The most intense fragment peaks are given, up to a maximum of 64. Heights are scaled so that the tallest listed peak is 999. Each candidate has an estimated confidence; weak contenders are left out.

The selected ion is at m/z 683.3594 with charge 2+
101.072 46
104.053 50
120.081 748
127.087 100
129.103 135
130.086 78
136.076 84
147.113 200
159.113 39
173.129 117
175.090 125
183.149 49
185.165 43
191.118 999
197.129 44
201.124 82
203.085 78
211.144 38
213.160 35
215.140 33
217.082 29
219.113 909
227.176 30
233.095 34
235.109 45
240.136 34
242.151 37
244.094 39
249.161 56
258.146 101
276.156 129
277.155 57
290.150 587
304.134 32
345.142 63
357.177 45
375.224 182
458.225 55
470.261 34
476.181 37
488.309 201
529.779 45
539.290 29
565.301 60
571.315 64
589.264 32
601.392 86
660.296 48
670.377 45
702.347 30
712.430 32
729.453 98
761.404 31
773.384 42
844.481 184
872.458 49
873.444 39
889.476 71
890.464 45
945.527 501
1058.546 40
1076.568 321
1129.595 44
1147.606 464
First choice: AFAMTN(+0.98)QILVEK
Assignment confidence: secure, 98%
Lower-ranked matches: n/a
Monoisotopic mass: 1364.7010 Da
Error: +2.4 ppm
Matched intensity: 84%
Backbone bonds with an ion: 10 of 11
Protein match: Carbamoyl-phosphate synthase [ammonia], mitochondrial (CPS1, P31327)
Annotated peaks: 101.072: imm Q, 104.053: imm M, 120.081: imm F, 129.103: y1-H2O, 130.086: y1-NH3, 147.113: y1, 175.090: internal-AM-CO, 185.165: internal-LV-CO, 191.118: a2, 203.085: internal-AM, 213.160: internal-LV, 217.082: internal-TN(+0.98), 219.113: b2, 227.176: internal-IL, 233.095: internal-MT, 242.151: internal-QI, 244.094: internal-N(+0.98)Q, 258.146: y2-H2O, 276.156: y2, 290.150: b3, 304.134: internal-AMT, 345.142: internal-TN(+0.98)Q, 357.177: internal-N(+0.98)QI, 375.224: y3, 458.225: internal-TN(+0.98)QI, 470.261: internal-N(+0.98)QIL, 476.181: internal-MTN(+0.98)Q, 488.309: y4, 529.779: y9-H2O²⁺, 565.301: y10-H2O²⁺, 601.392: y5, 712.430: y6-NH3, 729.453: y6, 844.481: y7, 945.527: y8, 1076.568: y9, 1129.595: y10-H2O, 1147.606: y10

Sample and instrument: The material is from Homo sapiens. Proteomic profiling of purified human hepatocytes and the HepG2 hepatoma cell line. Runs appear to include lysate (L) and trypsin-digest (T) preparations across several sample batches. The sample: method: Q Exactive, LC-MS/MS. Proteins were subjected to digestion with trypsin. Ion dissociation was performed by HCD.